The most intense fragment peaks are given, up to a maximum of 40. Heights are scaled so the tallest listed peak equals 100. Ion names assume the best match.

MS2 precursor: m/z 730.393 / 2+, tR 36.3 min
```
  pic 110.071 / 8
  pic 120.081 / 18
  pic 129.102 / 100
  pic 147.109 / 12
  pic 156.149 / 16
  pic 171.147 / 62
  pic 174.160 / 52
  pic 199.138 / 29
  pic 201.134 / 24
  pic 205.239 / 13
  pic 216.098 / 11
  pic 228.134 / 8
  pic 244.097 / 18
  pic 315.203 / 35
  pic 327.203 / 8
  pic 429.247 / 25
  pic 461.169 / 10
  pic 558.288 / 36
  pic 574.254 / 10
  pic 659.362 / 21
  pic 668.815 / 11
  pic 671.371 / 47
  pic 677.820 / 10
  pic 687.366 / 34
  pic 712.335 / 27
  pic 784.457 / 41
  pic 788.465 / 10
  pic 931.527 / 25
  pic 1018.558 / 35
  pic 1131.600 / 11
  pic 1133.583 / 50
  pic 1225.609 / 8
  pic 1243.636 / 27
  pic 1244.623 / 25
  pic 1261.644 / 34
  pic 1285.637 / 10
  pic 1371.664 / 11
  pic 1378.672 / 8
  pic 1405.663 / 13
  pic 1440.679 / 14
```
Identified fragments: 315.203 y3 | 429.247 y4 | 558.288 y5 | 671.371 y6 | 784.457 y7 | 931.527 y8 | 1018.558 y9 | 1133.583 y10 | 1261.644 y11 | 327.203 b3 | 129.102 y1-H2O | 1243.636 y11-H2O | 1244.623 y11-NH3 | 1225.609 b11-NH3 | 171.147 a2 | 228.134 internal VQ | 120.081 imm. F
Peptide matches:
  VVQDSFLIENPAK (99%)
Molecular formula: C66H106N16O21; Theoretical neutral mass: 1458.7718 Da; Explained intensity: 60%; Precursor neutral mass: 1458.771 Da; Residues the ladder does not order: P11-K13

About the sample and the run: The digesting enzyme was trypsin.